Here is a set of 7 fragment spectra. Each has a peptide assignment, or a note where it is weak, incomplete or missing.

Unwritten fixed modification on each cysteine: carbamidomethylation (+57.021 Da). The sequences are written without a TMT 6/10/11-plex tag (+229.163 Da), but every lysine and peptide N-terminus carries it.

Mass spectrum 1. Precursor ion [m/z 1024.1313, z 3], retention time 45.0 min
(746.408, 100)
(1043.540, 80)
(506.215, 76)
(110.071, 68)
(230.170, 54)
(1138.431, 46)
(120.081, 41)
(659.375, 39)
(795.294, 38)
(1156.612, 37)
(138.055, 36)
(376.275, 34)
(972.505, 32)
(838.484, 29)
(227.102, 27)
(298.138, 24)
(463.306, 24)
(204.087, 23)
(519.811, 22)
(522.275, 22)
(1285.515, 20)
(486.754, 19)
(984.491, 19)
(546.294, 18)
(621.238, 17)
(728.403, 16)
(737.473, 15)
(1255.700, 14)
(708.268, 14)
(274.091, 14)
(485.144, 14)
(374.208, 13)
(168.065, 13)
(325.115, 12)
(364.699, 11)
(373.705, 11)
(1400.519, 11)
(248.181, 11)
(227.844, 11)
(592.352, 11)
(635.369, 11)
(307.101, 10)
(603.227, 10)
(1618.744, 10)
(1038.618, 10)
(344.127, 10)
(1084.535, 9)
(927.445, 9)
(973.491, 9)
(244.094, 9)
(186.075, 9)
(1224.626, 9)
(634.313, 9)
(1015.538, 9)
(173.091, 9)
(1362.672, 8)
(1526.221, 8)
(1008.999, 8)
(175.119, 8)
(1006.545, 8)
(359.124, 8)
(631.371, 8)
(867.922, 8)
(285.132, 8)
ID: GVCISPEAIVTADGADFPMDSSN(deam)GNCR (98%)
Mods: deamidation on N23 | Mass error: +1.3 ppm | Explained intensity: 55% | Order not fixed by the main ion series: G1-C3, P6-E7, T11-A15, P18-D20, G24-C26
Fragment assignments:
(746.408, 100) (b5)
(1043.540, 80) (b8)
(506.215, 76) (y4)
(110.071, 68) (?)
(230.170, 54) (tag ion)
(1138.431, 46) (y10)
(120.081, 41) (immonium F)
(659.375, 39) (b4)
(795.294, 38) (y7)
(1156.612, 37) (b9)
(138.055, 36) (?)
(376.275, 34) (?)
(972.505, 32) (b7)
(838.484, 29) (?)
(227.102, 27) (internal-PE)
(298.138, 24) (internal-PEA)
(463.306, 24) (?)
(204.087, 23) (?)
(519.811, 22) (?)
(522.275, 22) (?)
(1285.515, 20) (y11)
(486.754, 19) (?)
(984.491, 19) (?)
(546.294, 18) (b3)
(621.238, 17) (y5)
(728.403, 16) (b5-H2O)
(737.473, 15) (?)
(1255.700, 14) (b10)
(708.268, 14) (y6)
(274.091, 14) (?)
(485.144, 14) (?)
(374.208, 13) (?)
(168.065, 13) (?)
(325.115, 12) (?)
(364.699, 11) (?)
(373.705, 11) (?)
(1400.519, 11) (y12)
(248.181, 11) (?)
(227.844, 11) (?)
(592.352, 11) (?)
(635.369, 11) (?)
(307.101, 10) (?)
(603.227, 10) (?)
(1618.744, 10) (?)
(1038.618, 10) (?)
(344.127, 10) (internal-PMD)
(1084.535, 9) (?)
(927.445, 9) (?)
(973.491, 9) (?)
(244.094, 9) (internal-ADG)
(186.075, 9) (?)
(1224.626, 9) (?)
(634.313, 9) (?)
(1015.538, 9) (?)
(173.091, 9) (internal-TA)
(1362.672, 8) (?)
(1526.221, 8) (?)
(1008.999, 8) (?)
(175.119, 8) (y1)
(1006.545, 8) (?)
(359.124, 8) (?)
(631.371, 8) (?)
(867.922, 8) (?)
(285.132, 8) (?)

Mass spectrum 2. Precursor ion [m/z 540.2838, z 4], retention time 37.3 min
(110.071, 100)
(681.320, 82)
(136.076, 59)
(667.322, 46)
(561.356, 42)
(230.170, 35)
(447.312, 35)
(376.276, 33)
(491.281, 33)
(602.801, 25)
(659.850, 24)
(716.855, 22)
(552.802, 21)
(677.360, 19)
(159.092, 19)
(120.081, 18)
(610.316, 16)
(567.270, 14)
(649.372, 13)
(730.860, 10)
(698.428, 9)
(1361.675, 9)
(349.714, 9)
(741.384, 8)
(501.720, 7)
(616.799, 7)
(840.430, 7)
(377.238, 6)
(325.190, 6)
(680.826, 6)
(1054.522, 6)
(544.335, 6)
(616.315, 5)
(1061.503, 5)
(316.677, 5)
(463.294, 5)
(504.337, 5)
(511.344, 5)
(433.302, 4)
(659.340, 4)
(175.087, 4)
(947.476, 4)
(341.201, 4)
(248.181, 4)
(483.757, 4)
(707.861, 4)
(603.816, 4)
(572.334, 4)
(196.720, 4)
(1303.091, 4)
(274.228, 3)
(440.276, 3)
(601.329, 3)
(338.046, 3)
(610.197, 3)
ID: FNWYVDGVEVHNAK with a sodium ion in place of a proton (+21.982 Da) (unlocalised) (90%)
Fragment assignments:
(110.071, 100) (immonium H)
(681.320, 82) (?)
(136.076, 59) (immonium Y)
(667.322, 46) (?)
(561.356, 42) (y3)
(230.170, 35) (tag ion)
(447.312, 35) (y2)
(376.276, 33) (y1)
(491.281, 33) (b2)
(602.801, 25) (?)
(659.850, 24) (y10++)
(716.855, 22) (?)
(552.802, 21) (y8++)
(677.360, 19) (b3)
(159.092, 19) (immonium W)
(120.081, 18) (immonium F)
(610.316, 16) (y9++)
(567.270, 14) (?)
(649.372, 13) (a3)
(730.860, 10) (?)
(698.428, 9) (?)
(1361.675, 9) (?)
(349.714, 9) (y4++)
(741.384, 8) (y11++)
(501.720, 7) (?)
(616.799, 7) (?)
(840.430, 7) (b4)
(377.238, 6) (b1)
(325.190, 6) (?)
(680.826, 6) (?)
(1054.522, 6) (b6)
(544.335, 6) (y3-NH3)
(616.315, 5) (?)
(1061.503, 5) (?)
(316.677, 5) (?)
(463.294, 5) (?)
(504.337, 5) (?)
(511.344, 5) (?)
(433.302, 4) (?)
(659.340, 4) (?)
(175.087, 4) (?)
(947.476, 4) (?)
(341.201, 4) (y4-NH3++)
(248.181, 4) (?)
(483.757, 4) (?)
(707.861, 4) (?)
(603.816, 4) (?)
(572.334, 4) (?)
(196.720, 4) (?)
(1303.091, 4) (?)
(274.228, 3) (?)
(440.276, 3) (?)
(601.329, 3) (?)
(338.046, 3) (?)
(610.197, 3) (?)

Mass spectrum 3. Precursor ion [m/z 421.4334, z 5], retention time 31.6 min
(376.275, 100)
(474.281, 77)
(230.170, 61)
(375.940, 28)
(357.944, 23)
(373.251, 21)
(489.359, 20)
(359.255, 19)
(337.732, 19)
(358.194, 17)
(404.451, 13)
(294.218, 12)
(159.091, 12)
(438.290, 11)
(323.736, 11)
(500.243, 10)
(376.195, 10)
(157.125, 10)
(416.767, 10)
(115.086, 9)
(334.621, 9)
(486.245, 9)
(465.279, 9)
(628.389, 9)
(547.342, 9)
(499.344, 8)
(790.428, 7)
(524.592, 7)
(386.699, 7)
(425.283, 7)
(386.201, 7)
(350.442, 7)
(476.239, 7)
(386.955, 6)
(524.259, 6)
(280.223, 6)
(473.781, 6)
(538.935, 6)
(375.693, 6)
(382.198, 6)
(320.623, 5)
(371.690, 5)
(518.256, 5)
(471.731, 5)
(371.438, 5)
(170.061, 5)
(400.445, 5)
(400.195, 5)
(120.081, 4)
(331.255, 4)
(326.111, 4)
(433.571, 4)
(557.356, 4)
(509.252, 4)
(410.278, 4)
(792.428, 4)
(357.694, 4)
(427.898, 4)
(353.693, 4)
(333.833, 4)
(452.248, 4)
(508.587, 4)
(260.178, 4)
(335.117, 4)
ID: KSASDLTWDNLK plus a calcium ion in place of two protons (+37.947 Da), site not determined (90%)
Fragment assignments:
(376.275, 100) (y1)
(474.281, 77) (b5++)
(230.170, 61) (tag ion)
(375.940, 28) (?)
(357.944, 23) (?)
(373.251, 21) (b3++)
(489.359, 20) (y2)
(359.255, 19) (?)
(337.732, 19) (b2++)
(358.194, 17) (?)
(404.451, 13) (?)
(294.218, 12) (b1++)
(159.091, 12) (immonium W)
(438.290, 11) (?)
(323.736, 11) (?)
(500.243, 10) (?)
(376.195, 10) (?)
(157.125, 10) (?)
(416.767, 10) (b4++)
(115.086, 9) (?)
(334.621, 9) (?)
(486.245, 9) (?)
(465.279, 9) (b5-H2O++)
(628.389, 9) (?)
(547.342, 9) (?)
(499.344, 8) (?)
(790.428, 7) (?)
(524.592, 7) (?)
(386.699, 7) (?)
(425.283, 7) (?)
(386.201, 7) (?)
(350.442, 7) (?)
(476.239, 7) (?)
(386.955, 6) (?)
(524.259, 6) (?)
(280.223, 6) (?)
(473.781, 6) (?)
(538.935, 6) (?)
(375.693, 6) (?)
(382.198, 6) (?)
(320.623, 5) (?)
(371.690, 5) (?)
(518.256, 5) (?)
(471.731, 5) (y5++)
(371.438, 5) (?)
(170.061, 5) (?)
(400.445, 5) (?)
(400.195, 5) (?)
(120.081, 4) (?)
(331.255, 4) (?)
(326.111, 4) (?)
(433.571, 4) (?)
(557.356, 4) (?)
(509.252, 4) (?)
(410.278, 4) (?)
(792.428, 4) (?)
(357.694, 4) (?)
(427.898, 4) (?)
(353.693, 4) (?)
(333.833, 4) (?)
(452.248, 4) (?)
(508.587, 4) (?)
(260.178, 4) (?)
(335.117, 4) (?)

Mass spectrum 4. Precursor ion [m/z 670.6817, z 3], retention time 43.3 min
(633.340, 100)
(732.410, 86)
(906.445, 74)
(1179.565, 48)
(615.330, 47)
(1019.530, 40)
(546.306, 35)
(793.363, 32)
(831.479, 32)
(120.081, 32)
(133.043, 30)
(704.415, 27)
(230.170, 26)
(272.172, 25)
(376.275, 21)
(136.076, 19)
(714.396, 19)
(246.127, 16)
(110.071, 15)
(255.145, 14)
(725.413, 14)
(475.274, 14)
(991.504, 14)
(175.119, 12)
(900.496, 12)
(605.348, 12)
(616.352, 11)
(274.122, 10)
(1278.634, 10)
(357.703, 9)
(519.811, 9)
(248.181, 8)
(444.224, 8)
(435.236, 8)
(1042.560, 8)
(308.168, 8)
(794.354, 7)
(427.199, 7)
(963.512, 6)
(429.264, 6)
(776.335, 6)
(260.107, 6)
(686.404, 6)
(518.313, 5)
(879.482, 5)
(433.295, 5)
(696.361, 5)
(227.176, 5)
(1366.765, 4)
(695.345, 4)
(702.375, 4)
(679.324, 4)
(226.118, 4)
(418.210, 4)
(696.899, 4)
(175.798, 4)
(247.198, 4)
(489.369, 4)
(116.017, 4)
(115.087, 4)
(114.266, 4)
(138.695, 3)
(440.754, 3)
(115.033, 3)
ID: SGTASVVCLLNN(-nh3)FYPR (50%); alternatively SGTASVVCLLN(-nh3)NFYPR (25%)
Fragment assignments for the first candidate:
(633.340, 100) (b5)
(732.410, 86) (b6)
(906.445, 74) (y7)
(1179.565, 48) (y9)
(615.330, 47) (b5-H2O)
(1019.530, 40) (y8)
(546.306, 35) (b4)
(793.363, 32) (y6)
(831.479, 32) (b7)
(120.081, 32) (immonium F)
(133.043, 30) (immonium C(cam))
(704.415, 27) (a6)
(230.170, 26) (tag ion)
(272.172, 25) (y2)
(376.275, 21) (?)
(136.076, 19) (immonium Y)
(714.396, 19) (b6-H2O)
(246.127, 16) (internal-CL-CO)
(110.071, 15) (?)
(255.145, 14) (y2-NH3)
(725.413, 14) (?)
(475.274, 14) (b3)
(991.504, 14) (b8)
(175.119, 12) (y1)
(900.496, 12) (?)
(605.348, 12) (a5)
(616.352, 11) (?)
(274.122, 10) (internal-CL)
(1278.634, 10) (y10)
(357.703, 9) (?)
(519.811, 9) (?)
(248.181, 8) (?)
(444.224, 8) (?)
(435.236, 8) (y3)
(1042.560, 8) (?)
(308.168, 8) (?)
(794.354, 7) (?)
(427.199, 7) (?)
(963.512, 6) (a8)
(429.264, 6) (?)
(776.335, 6) (y6-NH3)
(260.107, 6) (internal-VC)
(686.404, 6) (?)
(518.313, 5) (a4)
(879.482, 5) (?)
(433.295, 5) (?)
(696.361, 5) (?)
(227.176, 5) (internal-LL)
(1366.765, 4) (?)
(695.345, 4) (?)
(702.375, 4) (?)
(679.324, 4) (y5)
(226.118, 4) (?)
(418.210, 4) (y3-NH3)
(696.899, 4) (?)
(175.798, 4) (?)
(247.198, 4) (?)
(489.369, 4) (?)
(116.017, 4) (?)
(115.087, 4) (?)
(114.266, 4) (?)
(138.695, 3) (?)
(440.754, 3) (?)
(115.033, 3) (?)

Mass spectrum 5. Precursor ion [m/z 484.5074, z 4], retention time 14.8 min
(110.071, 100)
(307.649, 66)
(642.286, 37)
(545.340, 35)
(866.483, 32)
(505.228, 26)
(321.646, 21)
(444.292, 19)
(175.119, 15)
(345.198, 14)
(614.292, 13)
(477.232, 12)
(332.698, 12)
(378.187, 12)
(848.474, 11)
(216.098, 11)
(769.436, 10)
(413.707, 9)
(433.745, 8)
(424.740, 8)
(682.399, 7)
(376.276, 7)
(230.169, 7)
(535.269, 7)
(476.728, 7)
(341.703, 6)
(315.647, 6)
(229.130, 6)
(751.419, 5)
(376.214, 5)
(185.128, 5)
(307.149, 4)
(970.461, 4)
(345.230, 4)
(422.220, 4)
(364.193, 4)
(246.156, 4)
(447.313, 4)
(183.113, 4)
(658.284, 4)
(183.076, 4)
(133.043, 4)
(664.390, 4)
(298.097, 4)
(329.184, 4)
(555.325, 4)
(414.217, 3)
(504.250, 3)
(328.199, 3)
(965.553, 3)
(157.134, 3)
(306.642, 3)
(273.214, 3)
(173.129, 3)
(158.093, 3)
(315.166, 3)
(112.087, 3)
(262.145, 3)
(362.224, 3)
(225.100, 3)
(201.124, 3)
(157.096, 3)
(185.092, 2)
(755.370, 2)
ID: no peptide assigned

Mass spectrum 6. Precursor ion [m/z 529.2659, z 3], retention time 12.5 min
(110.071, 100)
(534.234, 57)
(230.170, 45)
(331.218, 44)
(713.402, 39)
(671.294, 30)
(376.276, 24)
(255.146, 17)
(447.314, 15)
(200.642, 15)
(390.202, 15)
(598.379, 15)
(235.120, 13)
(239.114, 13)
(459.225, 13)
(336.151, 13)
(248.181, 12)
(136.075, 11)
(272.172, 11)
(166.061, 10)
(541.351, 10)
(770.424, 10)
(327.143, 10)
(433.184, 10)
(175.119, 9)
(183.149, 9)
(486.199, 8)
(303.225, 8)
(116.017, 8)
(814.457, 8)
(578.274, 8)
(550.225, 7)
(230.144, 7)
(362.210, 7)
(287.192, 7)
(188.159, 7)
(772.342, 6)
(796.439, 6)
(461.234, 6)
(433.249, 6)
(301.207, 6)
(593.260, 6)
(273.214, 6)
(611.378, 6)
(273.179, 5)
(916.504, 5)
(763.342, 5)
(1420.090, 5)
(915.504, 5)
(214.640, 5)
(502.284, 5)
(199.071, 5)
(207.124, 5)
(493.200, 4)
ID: unassigned

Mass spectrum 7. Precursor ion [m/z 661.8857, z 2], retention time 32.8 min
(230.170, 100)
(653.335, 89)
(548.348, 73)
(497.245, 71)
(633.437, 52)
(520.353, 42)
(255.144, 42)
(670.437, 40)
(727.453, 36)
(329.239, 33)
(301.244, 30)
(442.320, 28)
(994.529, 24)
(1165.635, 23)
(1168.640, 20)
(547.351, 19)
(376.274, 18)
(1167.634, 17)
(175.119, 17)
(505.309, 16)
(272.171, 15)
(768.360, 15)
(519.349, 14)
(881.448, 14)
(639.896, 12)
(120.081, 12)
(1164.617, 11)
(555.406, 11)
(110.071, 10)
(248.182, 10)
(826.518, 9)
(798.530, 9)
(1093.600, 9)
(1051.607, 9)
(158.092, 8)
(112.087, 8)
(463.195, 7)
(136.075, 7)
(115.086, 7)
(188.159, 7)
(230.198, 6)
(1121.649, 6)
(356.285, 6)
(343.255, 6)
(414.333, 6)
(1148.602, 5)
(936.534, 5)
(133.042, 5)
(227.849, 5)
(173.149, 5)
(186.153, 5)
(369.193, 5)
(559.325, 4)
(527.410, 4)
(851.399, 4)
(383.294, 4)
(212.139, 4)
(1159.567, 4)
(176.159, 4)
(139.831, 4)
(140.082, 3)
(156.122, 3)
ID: VLLDGVQN(-nh3)PR (40%); alternatively VLLDGVQ(-nh3)NPR (30%)
Fragment assignments for the first candidate:
(230.170, 100) (tag ion)
(653.335, 89) (y6)
(548.348, 73) (?)
(497.245, 71) (y4)
(633.437, 52) (?)
(520.353, 42) (?)
(255.144, 42) (y2-NH3)
(670.437, 40) (b4)
(727.453, 36) (b5)
(329.239, 33) (b1)
(301.244, 30) (a1)
(442.320, 28) (b2)
(994.529, 24) (y9)
(1165.635, 23) (?)
(1168.640, 20) (?)
(547.351, 19) (?)
(376.274, 18) (?)
(1167.634, 17) (?)
(175.119, 17) (y1)
(505.309, 16) (?)
(272.171, 15) (y2)
(768.360, 15) (y7)
(519.349, 14) (?)
(881.448, 14) (y8)
(639.896, 12) (?)
(120.081, 12) (?)
(1164.617, 11) (?)
(555.406, 11) (b3)
(110.071, 10) (?)
(248.182, 10) (?)
(826.518, 9) (b6)
(798.530, 9) (a6)
(1093.600, 9) (?)
(1051.607, 9) (b8)
(158.092, 8) (y1-NH3)
(112.087, 8) (immonium R-NH3)
(463.195, 7) (?)
(136.075, 7) (?)
(115.086, 7) (?)
(188.159, 7) (?)
(230.198, 6) (?)
(1121.649, 6) (?)
(356.285, 6) (?)
(343.255, 6) (?)
(414.333, 6) (a2)
(1148.602, 5) (?)
(936.534, 5) (?)
(133.042, 5) (?)
(227.849, 5) (?)
(173.149, 5) (?)
(186.153, 5) (?)
(369.193, 5) (y3)
(559.325, 4) (?)
(527.410, 4) (a3)
(851.399, 4) (?)
(383.294, 4) (?)
(212.139, 4) (?)
(1159.567, 4) (?)
(176.159, 4) (?)
(139.831, 4) (?)
(140.082, 3) (?)
(156.122, 3) (?)

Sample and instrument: Source organism: Homo sapiens. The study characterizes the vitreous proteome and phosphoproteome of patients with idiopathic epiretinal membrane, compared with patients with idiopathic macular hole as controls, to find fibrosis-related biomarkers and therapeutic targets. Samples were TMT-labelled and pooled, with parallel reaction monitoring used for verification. The sample: material: vitreous humor. Proteolysis: trypsin. The measurements used Orbitrap Exploris 480 as the mass spectrometer and HCD for fragmentation.